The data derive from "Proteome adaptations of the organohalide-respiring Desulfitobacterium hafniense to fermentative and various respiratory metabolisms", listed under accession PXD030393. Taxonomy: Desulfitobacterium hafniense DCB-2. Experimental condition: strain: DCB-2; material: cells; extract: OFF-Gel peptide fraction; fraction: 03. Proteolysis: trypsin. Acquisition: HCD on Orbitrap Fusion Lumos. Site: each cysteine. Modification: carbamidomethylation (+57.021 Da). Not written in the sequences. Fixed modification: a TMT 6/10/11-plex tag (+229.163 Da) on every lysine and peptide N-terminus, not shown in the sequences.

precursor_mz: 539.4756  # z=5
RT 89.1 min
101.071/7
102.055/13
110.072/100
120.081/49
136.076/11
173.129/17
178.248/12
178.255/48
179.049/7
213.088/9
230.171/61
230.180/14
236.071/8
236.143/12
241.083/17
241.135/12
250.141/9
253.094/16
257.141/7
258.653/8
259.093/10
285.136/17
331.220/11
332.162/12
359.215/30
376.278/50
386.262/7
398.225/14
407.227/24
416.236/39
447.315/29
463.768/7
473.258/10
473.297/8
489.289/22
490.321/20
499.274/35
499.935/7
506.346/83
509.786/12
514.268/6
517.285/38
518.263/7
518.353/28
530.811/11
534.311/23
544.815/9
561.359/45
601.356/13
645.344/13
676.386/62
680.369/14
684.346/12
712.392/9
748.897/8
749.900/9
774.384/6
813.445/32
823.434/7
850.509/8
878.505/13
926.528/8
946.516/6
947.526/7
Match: EGTQEEFFHTFNALHDANK
Reliability: 99%
Alternatives: none close
Mods: only the fixed ones; Chemical formula: C115[13C]8H179N29[15N]2O37; Calculated monoisotopic mass: 2692.3287 Da; Error: +4.8 ppm; Matched intensity: 61%; Backbone bonds with an ion: 13 of 18; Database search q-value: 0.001; From protein: Chromosomal replication initiator protein DnaA (dnaA, B8FXW6); Taxon: Desulfitobacterium hafniense; Residues the ladder does not order: E6-F8, T10-A13
Identified fragments:
mz,ion
101.07,Imm-Q
102.06,Imm-E
110.07,Imm-H
120.08,Imm-F
230.17,whole tag
241.08,internal EE-H2O
253.09,internal HD
257.14,internal FH-CO
259.09,internal EE
285.14,internal FH
331.22,a(1)
359.22,b(1)
376.28,y(1)
398.23,b(2)-H2O
407.23,y(5) 2+
416.24,b(2)
463.77,y(6) 2+
473.30,y(2)-NH3
489.29,a(3)
490.32,y(2)
499.27,b(3)-H2O
517.29,b(3)
561.36,y(3)
645.34,b(4)
676.39,y(4)
680.37,y(10) 2+
748.90,y(11) 2+
774.38,b(5)
813.45,y(5)
926.53,y(6)